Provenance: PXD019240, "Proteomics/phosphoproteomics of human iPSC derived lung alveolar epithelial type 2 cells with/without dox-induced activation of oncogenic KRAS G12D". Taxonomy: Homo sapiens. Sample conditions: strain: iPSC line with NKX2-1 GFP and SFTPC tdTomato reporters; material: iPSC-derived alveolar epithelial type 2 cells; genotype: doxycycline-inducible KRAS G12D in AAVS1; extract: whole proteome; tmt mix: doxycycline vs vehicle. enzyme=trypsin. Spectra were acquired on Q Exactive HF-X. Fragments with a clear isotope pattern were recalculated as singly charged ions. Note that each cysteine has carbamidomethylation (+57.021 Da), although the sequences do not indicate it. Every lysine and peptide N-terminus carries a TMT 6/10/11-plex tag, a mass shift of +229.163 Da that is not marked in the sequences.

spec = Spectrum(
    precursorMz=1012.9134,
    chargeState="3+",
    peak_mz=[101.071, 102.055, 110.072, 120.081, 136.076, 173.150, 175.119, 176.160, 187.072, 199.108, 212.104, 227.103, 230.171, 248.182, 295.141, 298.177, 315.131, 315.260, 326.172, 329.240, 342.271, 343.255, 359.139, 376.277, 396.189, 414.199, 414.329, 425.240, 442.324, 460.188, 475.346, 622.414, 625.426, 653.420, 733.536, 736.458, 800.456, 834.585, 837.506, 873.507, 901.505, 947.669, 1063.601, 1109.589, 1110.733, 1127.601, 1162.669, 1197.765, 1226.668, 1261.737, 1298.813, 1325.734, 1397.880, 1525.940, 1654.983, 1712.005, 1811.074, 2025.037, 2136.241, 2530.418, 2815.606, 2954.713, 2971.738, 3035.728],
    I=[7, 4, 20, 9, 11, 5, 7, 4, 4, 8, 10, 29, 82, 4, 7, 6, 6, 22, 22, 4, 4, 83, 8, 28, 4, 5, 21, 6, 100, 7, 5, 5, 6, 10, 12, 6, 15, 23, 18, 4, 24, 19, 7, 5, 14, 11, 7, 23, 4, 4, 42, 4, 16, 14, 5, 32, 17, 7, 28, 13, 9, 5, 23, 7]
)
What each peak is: {"y1": 376.28, "y2": 733.54, "y3": 834.59, "y4": 947.67, "y5": 1110.73, "y6": 1197.77, "y7": 1298.81, "y8": 1397.88, "y9": 1525.94, "y10": 1654.98, "y11": 1712.01, "y12": 1811.07, "y15": 2136.24, "b1": 343.26, "b2": 442.32, "b4": 653.42, "b5": 800.46, "b6": 901.51, "b8": 1127.60, "b9": 1226.67, "b10": 1325.73, "b5-CH4SO": 736.46, "b6-CH4SO": 837.51, "b8-CH4SO": 1063.60, "b8-H2O": 1109.59, "b9-CH4SO": 1162.67, "b10-CH4SO": 1261.74, "a1": 315.26, "a2": 414.33, "a4": 625.43, "a6": 873.51, "internal GE": 187.07, "internal TP": 199.11, "internal PN": 212.10, "internal PE": 227.10, "internal GEQ": 315.13, "internal PEV": 326.17, "internal PNM[+15.9949]": 359.14, "internal VGEQ": 414.20, "internal PEVV": 425.24, "internal PNM[+15.9949]T": 460.19, "Q immonium": 101.07, "E immonium": 102.06, "Y immonium": 136.08, "tag ion": 230.17}
First choice: LVPNM[+15.9949]TPEVVGEQVTSYLTKK
ID confidence: near certain, 99%
Molecular formula: C128[13C]12H233N28[15N]3O40S | Matched intensity: 85% | Bond coverage: 18 of 20 | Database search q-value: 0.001 | Observed mass: 3035.718 Da